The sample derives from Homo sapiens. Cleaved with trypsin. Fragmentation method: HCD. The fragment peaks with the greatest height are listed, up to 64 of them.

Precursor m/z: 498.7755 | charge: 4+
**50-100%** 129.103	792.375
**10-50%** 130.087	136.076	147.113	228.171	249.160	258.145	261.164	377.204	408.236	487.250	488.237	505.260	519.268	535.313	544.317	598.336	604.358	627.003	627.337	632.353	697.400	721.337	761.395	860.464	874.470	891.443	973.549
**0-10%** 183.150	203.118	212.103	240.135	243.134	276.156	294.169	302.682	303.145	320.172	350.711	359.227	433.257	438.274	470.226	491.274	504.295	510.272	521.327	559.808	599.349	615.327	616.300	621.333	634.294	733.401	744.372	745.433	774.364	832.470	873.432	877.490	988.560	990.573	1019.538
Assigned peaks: [(129.103, "y1-H2O"), (130.087, "y1-NH3"), (136.076, "Imm-Y"), (147.113, "y1"), (228.171, "int. VK"), (243.134, "int. LE"), (249.160, "a2"), (258.145, "y2-H2O"), (276.156, "y2"), (320.172, "int. YR"), (377.204, "y3"), (433.257, "b3"), (487.250, "y4-H2O"), (488.237, "y4-NH3"), (504.295, "b4"), (505.260, "y4"), (510.272, "y9++"), (519.268, "int. YRAQ"), (559.808, "y10++"), (604.358, "a5"), (615.327, "b5-NH3"), (616.300, "y5-H2O"), (627.003, "y16+++"), (627.337, "y16+++ M+1"), (632.353, "b5"), (721.337, "y6"), (745.433, "b6"), (774.364, "y7-H2O"), (792.375, "y7"), (873.432, "y8-H2O"), (891.443, "y8"), (973.549, "b8"), (1019.538, "y9")]
Ranked matches:
1. LYRAQLEVKVASEQTEK - high, 99%
Modified residues: none
Chemical formula: C87H146N24O29
Monoisotopic mass: 1991.0688 Da
Intensity explained: 67%
Backbone bonds with an ion: 14 of 16
Source protein: Pleckstrin homology domain-containing family O member 2 (PLEKHO2, Q8TD55)
Location: 409-425
Organism: Homo sapiens
Precursor neutral mass: 1991.073 Da